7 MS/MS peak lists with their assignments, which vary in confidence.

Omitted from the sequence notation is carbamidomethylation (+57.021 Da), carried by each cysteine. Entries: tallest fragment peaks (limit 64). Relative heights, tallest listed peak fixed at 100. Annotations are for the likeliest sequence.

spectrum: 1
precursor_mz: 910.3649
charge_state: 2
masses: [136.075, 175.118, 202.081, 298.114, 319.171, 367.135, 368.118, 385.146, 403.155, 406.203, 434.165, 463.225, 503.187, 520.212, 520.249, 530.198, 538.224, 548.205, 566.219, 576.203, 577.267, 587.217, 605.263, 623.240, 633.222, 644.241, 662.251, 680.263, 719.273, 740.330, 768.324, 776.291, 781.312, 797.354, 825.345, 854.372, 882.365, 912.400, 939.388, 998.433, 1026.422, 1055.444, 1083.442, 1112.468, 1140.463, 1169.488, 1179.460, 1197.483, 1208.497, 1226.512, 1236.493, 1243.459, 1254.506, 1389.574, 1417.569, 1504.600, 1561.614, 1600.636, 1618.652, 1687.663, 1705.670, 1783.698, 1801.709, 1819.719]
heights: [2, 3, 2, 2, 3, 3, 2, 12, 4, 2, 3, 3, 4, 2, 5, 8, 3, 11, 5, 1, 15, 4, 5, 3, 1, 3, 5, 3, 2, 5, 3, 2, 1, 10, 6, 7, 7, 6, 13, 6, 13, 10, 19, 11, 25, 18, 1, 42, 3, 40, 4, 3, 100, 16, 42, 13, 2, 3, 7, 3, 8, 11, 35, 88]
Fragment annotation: no assignments
Shortlist: unassigned

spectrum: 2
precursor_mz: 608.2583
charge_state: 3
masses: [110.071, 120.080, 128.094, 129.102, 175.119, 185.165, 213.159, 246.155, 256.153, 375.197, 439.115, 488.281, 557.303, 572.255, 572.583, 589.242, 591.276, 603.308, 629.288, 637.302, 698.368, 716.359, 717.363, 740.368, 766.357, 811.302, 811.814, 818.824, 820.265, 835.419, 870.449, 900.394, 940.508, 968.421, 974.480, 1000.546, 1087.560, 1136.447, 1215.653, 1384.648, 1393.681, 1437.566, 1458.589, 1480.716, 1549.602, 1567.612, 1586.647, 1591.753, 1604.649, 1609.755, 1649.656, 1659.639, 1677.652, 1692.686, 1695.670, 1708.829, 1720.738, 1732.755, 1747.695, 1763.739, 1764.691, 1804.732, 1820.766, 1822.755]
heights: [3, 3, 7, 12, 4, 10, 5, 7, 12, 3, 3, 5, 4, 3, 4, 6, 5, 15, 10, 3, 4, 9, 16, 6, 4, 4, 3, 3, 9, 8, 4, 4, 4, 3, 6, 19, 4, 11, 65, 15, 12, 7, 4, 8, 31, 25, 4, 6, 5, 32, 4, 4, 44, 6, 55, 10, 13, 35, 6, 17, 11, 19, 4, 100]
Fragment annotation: 1822.755 = precursor | 1384.648 = y11 | 603.308 = y5 | 246.155 = y2 | 740.368 = y6 | 488.281 = y4 | 175.119 = y1 | 900.394 = y7 | 439.115 = b3 | 120.080 = b2-H2O^2+ | 110.071 = Imm-H | 375.197 = y3
Shortlist: {"KQELEEICHDLEAR and an iron(III) ion in place of three protons (+52.911 Da), position not fixed by the fragments": "75%"}

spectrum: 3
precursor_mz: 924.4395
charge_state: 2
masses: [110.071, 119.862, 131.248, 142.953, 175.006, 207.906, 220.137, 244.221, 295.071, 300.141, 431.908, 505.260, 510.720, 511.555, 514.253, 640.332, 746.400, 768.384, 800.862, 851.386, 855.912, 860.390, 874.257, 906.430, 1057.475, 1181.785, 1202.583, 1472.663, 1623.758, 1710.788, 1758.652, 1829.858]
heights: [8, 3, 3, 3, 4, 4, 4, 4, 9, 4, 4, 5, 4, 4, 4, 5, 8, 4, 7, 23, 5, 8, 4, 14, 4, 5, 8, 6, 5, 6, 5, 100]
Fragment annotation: 851.386 = b15^2+ | 110.071 = Imm-H | 746.400 = y6 | 800.862 = b14^2+ | 1710.788 = y15 | 1472.663 = b13 | 855.912 = y15^2+ | 1623.758 = y14 | 505.260 = y4
Shortlist: {"HSQAVEELADQLEQTK plus a sodium ion in place of a proton (+21.982 Da), site not determined": "40%"}

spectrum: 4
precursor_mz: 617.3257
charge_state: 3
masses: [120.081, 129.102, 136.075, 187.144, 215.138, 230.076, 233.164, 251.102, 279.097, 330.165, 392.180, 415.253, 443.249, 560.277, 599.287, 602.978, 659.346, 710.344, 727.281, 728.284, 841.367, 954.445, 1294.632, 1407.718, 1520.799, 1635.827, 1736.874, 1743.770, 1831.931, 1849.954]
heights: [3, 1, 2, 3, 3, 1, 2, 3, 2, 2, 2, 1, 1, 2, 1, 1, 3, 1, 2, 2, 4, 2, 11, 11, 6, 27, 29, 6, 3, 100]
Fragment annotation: 1849.954 = precursor | 1736.874 = y16 | 1635.827 = y15 | 1294.632 = y12 | 1407.718 = y13 | 1520.799 = y14 | 659.346 = y6 | 215.138 = b2 | 187.144 = a2 | 330.165 = b3 | 415.253 = a4 | 443.249 = b4
Shortlist: {"ITDIIGKEEGLGAENLR + a sodium ion in place of a proton (+21.982 Da) (site open)": "40%"}

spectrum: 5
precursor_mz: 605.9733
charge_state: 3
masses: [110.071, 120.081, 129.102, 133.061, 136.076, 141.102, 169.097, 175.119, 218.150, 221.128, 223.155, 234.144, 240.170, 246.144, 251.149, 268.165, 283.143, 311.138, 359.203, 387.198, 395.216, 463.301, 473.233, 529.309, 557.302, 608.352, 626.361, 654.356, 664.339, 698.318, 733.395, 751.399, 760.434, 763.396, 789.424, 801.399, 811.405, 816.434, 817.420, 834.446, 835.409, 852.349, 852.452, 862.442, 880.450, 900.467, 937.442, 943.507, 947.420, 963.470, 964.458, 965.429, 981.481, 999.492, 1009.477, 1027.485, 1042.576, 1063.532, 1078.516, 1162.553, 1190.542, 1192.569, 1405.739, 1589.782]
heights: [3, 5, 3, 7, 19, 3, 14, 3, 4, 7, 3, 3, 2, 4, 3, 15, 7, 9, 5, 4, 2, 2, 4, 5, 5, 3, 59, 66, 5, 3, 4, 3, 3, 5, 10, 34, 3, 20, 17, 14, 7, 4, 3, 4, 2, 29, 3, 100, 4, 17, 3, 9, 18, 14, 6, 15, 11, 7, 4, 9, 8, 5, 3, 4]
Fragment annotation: 626.361 = y6 | 136.076 = Imm-Y | 1027.485 = b10 | 268.165 = int. PGL | 999.492 = a10 | 789.424 = y7 | 1162.553 = a11 | 1190.542 = b11 | 1009.477 = b10-H2O | 359.203 = y3 | 529.309 = y5 | 733.395 = b8-H2O | 862.442 = b9-H2O | 110.071 = Imm-H | 251.149 = b2 | 223.155 = a2 | 175.119 = y1 | 852.452 = a9 | 608.352 = y6-H2O | 463.301 = b4 | 395.216 = y7^2+ | 880.450 = b9
Shortlist: {"HIVLSGGST[+27.9949]M[+15.9949]YPGLPSR": "70%", "HIVLSGGSTM[+15.9949]YPGLPS[+27.9949]R": "10%"}
Same sequence; the site is what is uncertain.

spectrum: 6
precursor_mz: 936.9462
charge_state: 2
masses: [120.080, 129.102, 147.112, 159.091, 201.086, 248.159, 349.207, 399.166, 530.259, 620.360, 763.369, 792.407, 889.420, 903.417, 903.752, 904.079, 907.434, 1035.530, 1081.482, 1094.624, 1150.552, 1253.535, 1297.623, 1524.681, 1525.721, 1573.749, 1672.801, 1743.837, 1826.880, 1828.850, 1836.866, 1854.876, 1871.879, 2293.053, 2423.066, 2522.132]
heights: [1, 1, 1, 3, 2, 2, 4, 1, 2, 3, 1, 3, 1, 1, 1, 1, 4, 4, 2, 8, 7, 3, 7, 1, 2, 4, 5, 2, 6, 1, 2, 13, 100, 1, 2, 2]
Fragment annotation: 1297.623 = y12 | 1150.552 = y11 | 1672.801 = y15 | 349.207 = y3 | 907.434 = y9 | 1035.530 = y10 | 620.360 = y6 | 792.407 = y8 | 1253.535 = b11 | 1743.837 = y16 | 248.159 = y2 | 201.086 = b2 | 1525.721 = y14 | 1081.482 = b9 | 147.112 = y1 | 1524.681 = b14 | 120.080 = Imm-F | 129.102 = y1-H2O | 763.369 = y14^2+ | 889.420 = y9-H2O
Shortlist: {"EAFS[+27.9949]LFDKDGDGTITTK": "90%"}
Modifications: formylation on S4
Precursor mass error: -0.6 ppm
Matched intensity: 27%
Backbone bonds with an ion: 12 of 16
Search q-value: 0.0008
Order not fixed by the main ion series: S4-L5, G10-D11, G12-I14

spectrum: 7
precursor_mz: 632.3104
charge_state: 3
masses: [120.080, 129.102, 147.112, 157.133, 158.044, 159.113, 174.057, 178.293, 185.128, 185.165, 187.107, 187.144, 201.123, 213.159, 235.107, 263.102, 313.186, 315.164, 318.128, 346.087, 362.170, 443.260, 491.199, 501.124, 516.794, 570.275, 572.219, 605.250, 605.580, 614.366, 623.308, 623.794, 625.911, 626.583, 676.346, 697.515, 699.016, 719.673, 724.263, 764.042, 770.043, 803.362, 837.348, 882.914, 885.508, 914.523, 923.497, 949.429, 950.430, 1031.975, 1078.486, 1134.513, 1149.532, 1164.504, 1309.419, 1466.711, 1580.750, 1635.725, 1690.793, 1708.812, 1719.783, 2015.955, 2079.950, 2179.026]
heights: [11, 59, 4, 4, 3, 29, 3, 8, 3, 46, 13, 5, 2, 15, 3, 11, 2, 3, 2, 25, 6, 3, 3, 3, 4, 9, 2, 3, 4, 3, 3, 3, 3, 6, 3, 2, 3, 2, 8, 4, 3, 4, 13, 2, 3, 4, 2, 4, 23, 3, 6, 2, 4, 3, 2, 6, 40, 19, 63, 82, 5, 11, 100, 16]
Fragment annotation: no assignments
Shortlist: unknown

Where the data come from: The sample was taken from Mus musculus. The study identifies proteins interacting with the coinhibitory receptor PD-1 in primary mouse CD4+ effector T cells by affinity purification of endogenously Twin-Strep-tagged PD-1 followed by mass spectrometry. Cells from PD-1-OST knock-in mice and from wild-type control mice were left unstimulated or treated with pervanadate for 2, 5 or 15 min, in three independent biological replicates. Proteins were cut into peptides with trypsin. Spectrometer: Orbitrap Fusion Lumos. Multiply charged fragments may be listed at their singly charged m/z, since the data were charge-deconvoluted.